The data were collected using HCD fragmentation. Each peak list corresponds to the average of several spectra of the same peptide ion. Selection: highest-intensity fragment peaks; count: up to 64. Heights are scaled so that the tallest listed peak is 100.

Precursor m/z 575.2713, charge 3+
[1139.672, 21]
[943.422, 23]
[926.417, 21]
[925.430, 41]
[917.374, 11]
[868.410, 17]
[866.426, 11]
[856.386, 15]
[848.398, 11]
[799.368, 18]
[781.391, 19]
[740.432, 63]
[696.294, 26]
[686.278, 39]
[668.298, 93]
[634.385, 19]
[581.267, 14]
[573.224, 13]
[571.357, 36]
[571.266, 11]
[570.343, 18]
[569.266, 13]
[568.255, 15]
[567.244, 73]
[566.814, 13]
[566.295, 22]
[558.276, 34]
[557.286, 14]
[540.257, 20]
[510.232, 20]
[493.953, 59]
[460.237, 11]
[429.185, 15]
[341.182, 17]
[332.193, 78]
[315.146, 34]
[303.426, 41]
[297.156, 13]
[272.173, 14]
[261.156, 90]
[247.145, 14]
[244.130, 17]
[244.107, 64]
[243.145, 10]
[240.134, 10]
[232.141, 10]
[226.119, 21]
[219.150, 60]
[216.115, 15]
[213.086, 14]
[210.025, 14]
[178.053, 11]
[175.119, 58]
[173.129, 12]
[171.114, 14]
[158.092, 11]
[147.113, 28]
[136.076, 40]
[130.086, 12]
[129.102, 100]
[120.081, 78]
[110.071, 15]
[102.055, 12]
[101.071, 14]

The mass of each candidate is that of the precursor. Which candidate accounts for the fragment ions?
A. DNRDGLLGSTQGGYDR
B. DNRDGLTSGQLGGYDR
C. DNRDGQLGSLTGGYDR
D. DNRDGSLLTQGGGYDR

Answer: C

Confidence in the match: 99%
What each peak is: imm(Q) (101.07), imm(Y) (136.08), y1-NH3 (158.09), y1 (175.12), y4 (510.23), y5 (567.24), y5 isotope (568.26), precursor-H2O(3+) (569.27), y6 (668.30), b6 (686.28), y7 (781.39), b7 (799.37), b8 (856.39), y8 (868.41), y9 (925.43), b9 (943.42)